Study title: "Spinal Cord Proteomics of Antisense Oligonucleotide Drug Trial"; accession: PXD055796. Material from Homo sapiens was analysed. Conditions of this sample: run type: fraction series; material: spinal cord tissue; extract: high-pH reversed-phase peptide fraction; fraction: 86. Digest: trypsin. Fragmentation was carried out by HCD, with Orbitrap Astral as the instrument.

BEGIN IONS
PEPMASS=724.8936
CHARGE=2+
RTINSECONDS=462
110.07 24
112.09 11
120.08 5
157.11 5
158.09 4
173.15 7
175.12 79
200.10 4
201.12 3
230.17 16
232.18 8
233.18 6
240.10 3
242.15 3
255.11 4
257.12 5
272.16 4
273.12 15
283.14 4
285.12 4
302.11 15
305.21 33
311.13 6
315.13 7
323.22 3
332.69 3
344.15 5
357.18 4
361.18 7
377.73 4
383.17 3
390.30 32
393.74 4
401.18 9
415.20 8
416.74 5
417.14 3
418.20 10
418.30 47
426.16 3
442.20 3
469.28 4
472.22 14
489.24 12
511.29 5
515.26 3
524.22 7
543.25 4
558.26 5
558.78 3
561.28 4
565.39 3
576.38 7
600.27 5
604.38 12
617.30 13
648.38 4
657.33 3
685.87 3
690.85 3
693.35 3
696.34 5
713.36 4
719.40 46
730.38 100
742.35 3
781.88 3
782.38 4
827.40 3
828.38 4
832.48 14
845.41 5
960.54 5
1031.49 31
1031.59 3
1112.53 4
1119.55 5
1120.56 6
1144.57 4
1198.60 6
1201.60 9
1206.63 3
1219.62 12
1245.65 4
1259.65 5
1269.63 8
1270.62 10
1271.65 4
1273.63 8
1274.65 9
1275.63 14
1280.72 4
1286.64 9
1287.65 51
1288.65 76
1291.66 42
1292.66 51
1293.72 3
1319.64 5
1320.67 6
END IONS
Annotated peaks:
y1 175.12
y3 361.18
y4 418.20
y5 489.24
y6 617.30
y7 730.38
y8 845.41
y9 1031.49
b1 418.30
b2 604.38
b3 719.40
b4 832.48
b5 960.54
b6 1031.59
b9 1274.65
y1-H2O 157.11
y1-NH3 158.09
y2-NH3 273.12
y3-NH3 344.15
y4-NH3 401.18
y5-NH3 472.22
y6-NH3 600.27
y7-NH3 713.36
y7-NH3 2+ 357.18
y8-H2O 827.40
y8-NH3 828.38
a1 390.30
a2 576.38
QA internal 200.10
LQ internal 242.15
QAG internal 257.12
WD internal 302.11
AGAD internal 315.13
WDL internal 415.20
WDLQ internal 543.25
immonium R-NH3 112.09
tag ion 305.21
Best hit: [TMTpro]-IWDLQAGADR
How sure: very high, 99%
Also possible: none in contention
Modifications: a TMTpro tag on the N-terminus; Formula: C58[13C]7H102N16[15N]2O19; Cleavages seen: 8 of 9; Species: Homo sapiens; Observed mass: 1447.773 Da; Residues the ladder does not order: A8-D9